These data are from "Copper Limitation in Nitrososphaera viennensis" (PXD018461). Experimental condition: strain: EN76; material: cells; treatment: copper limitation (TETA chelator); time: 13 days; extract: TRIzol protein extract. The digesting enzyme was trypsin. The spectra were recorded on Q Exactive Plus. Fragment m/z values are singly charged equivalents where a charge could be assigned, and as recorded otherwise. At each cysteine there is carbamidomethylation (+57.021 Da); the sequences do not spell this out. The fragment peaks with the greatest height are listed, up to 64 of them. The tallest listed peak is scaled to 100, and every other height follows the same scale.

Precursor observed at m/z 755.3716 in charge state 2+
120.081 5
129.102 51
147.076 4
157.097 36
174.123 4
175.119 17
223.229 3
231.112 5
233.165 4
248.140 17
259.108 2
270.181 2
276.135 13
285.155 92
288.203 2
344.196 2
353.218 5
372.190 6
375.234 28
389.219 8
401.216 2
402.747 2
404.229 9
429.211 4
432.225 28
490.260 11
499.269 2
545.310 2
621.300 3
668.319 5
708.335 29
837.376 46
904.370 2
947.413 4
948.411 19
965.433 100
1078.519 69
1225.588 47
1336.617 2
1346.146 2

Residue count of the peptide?
The peptide is 13 residues long.

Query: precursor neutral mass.
In daltons, 1508.729, from (m/z − 1.00728) × 2.

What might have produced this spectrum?
GVQFIQESMDSIR 0.99

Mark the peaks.
F immonium 120.081; a2 129.102; b2 157.097; y1 175.119; int QF-CO 248.140; int QF 276.135; b3 285.155; y2 288.203; y3 375.234; int QFI 389.219; a4 404.229; b4 432.225; y4 490.260; b5 545.310; y5 621.300; y11-H2O++ 668.319; y6 708.335; y7 837.376; y8-NH3 948.411; y8 965.433; y9 1078.519; y10 1225.588; y11-NH3 1336.617